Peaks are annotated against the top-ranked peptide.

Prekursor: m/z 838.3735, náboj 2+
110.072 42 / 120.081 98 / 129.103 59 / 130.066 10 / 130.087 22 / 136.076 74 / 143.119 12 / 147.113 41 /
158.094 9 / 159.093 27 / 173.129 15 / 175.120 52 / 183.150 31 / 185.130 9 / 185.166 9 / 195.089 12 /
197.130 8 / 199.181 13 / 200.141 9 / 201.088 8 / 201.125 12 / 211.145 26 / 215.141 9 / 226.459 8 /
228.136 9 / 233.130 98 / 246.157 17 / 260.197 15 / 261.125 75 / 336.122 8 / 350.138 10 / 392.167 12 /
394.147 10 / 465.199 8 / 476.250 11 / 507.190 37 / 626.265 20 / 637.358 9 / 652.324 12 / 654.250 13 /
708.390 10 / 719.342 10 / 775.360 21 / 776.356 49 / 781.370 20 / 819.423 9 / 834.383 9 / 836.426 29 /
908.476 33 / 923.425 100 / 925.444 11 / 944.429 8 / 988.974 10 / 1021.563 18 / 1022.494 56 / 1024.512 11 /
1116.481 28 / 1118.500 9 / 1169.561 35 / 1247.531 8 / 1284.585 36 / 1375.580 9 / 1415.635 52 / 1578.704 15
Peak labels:
Imm-F 120.08
Imm-Y 136.08
y1-NH3+ 158.09
y1+ 175.12
internal EA 201.09
a2+ 233.13
y2+ 246.16
b2+ 261.13
b3+ 392.17
internal MDF 394.15
y4+ 476.25
b4+ 507.19
a5+ 626.27
b5+ 654.25
y6+ 719.34
y7+ 776.36
y8+ 923.43
y9+ 1022.49
y10+ 1169.56
y11+ 1284.59
y12+ 1415.64
y13+ 1578.70
Proposed sequence: PYMDFVFGNETEAR - 0.99
PTMs: none | Calculated monoisotopic mass: 1674.7348 Da | Matched intensity: 56%

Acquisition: Digestion of the proteins employed trypsin. Fragmentation used: HCD.